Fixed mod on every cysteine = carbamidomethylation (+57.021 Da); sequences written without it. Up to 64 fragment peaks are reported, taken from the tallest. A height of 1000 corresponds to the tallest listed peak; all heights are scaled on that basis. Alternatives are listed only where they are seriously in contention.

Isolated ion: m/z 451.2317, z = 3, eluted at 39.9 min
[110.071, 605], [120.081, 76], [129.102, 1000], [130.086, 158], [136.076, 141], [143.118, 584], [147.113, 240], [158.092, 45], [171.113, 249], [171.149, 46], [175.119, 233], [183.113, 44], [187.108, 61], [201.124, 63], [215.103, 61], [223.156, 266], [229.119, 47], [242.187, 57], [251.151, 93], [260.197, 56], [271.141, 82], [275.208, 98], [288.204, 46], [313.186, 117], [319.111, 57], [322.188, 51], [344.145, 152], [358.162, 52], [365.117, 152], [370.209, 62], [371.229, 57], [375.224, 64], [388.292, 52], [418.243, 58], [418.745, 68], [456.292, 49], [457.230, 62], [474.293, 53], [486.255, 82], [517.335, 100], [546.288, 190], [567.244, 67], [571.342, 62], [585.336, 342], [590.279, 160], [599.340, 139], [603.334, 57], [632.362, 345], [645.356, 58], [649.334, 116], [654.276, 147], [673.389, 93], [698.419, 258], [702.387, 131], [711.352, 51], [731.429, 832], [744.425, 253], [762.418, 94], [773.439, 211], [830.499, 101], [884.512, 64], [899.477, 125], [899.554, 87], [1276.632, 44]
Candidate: KVEELVSSEM[Oxidation]GK, 90%
Modifications: oxidation on M10; Elemental formula: C56H98N14O22S; Calculated mass: 1350.6701 Da; Intensity explained: 22%; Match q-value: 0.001; Neutral mass: 1350.673 Da; Order not shown by the fragments: K1-E4, S8-G11
What each peak is:
y1: 147.113
y5: 567.244
y6: 654.276
b4: 486.255
b5: 599.340
y1-H2O: 129.102
y1-NH3: 130.086
y2-NH3: 187.108
y6-CH4SO: 590.279
a5: 571.342

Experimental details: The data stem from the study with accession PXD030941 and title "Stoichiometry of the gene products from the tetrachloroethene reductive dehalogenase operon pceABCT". Peptides were produced with trypsin as the protease. The instrument used was Orbitrap Exploris 480.